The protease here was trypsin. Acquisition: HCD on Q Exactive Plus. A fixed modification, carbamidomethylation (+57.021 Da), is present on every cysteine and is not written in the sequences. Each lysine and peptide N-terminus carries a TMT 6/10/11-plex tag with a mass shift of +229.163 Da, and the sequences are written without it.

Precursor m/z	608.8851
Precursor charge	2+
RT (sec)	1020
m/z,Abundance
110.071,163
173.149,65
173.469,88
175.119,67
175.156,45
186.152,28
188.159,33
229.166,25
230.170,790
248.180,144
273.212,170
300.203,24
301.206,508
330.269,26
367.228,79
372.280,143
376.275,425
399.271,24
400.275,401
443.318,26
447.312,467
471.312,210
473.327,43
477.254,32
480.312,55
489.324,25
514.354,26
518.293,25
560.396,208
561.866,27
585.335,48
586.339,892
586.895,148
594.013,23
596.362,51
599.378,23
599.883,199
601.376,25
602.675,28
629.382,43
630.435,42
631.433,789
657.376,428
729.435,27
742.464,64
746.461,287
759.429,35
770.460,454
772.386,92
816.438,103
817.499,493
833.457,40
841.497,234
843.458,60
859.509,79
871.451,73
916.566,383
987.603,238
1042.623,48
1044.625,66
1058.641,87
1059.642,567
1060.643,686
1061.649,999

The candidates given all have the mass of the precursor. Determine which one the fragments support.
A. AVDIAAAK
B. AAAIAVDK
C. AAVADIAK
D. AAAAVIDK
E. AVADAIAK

E, sequence AVADAIAK.

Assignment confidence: very high
Peaks accounted for: whole tag = 230.170, a(1) = 273.212, b(1) = 301.206, a(2) = 372.280, y(1) = 376.275, b(2) = 400.275, a(3) = 443.318, y(2) = 447.312, b(3) = 471.312, y(3) = 560.396, b(4) = 586.339, precursor-H2O++ = 599.883, a(5) = 629.382, y(4) = 631.433, b(5) = 657.376, y(5)-NH3 = 729.435, a(6) = 742.464, y(5) = 746.461, b(6) = 770.460, y(6) = 817.499, b(7) = 841.497, y(7) = 916.566